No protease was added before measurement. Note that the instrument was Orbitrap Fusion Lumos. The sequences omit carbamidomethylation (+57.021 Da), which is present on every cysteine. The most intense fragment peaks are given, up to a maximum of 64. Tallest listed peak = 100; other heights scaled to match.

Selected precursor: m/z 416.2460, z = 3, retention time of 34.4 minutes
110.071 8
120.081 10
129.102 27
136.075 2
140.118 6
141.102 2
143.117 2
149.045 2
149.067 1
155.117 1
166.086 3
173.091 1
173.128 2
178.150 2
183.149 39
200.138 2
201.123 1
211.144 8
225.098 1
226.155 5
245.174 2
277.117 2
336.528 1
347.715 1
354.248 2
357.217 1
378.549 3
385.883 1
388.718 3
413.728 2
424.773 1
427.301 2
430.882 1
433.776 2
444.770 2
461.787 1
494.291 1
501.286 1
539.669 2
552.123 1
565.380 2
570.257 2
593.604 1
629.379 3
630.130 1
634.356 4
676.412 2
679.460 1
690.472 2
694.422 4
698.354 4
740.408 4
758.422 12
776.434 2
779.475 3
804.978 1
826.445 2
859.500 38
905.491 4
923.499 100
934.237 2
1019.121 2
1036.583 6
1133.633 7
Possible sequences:
1. LPIPKKM(ox)KEF [almost certain]
Elemental formula: C59H99N13O14S
Theoretical neutral mass: 1245.7155 Da
Error: +0.5 ppm
Bonds covered: 7 of 9
Stretches of unproven order: M7-E9
Peak assignments:
110.071 8 unassigned
120.081 10 imm. F
129.102 27 unassigned
136.075 2 unassigned
140.118 6 unassigned
141.102 2 unassigned
143.117 2 unassigned
149.045 2 unassigned
149.067 1 unassigned
155.117 1 unassigned
166.086 3 y1
173.091 1 unassigned
173.128 2 unassigned
178.150 2 unassigned
183.149 39 a2
200.138 2 unassigned
201.123 1 unassigned
211.144 8 b2
225.098 1 unassigned
226.155 5 int. PK
245.174 2 unassigned
277.117 2 y2-18
336.528 1 unassigned
347.715 1 unassigned
354.248 2 int. PKK
357.217 1 unassigned
378.549 3 y9(3+)
385.883 1 unassigned
388.718 3 unassigned
413.728 2 y6(2+)
424.773 1 unassigned
427.301 2 unassigned
430.882 1 unassigned
433.776 2 unassigned
444.770 2 unassigned
461.787 1 unassigned
494.291 1 unassigned
501.286 1 int. PKKM(ox)
539.669 2 unassigned
552.123 1 unassigned
565.380 2 unassigned
570.257 2 y4
593.604 1 unassigned
629.379 3 int. PKKM(ox)K
630.130 1 unassigned
634.356 4 y5-64
676.412 2 unassigned
679.460 1 unassigned
690.472 2 unassigned
694.422 4 unassigned
698.354 4 y5
740.408 4 unassigned
758.422 12 int. PKKM(ox)KE
776.434 2 unassigned
779.475 3 unassigned
804.978 1 unassigned
826.445 2 y6
859.500 38 y7-64
905.491 4 y7-18
923.499 100 y7
934.237 2 unassigned
1019.121 2 unassigned
1036.583 6 y8
1133.633 7 y9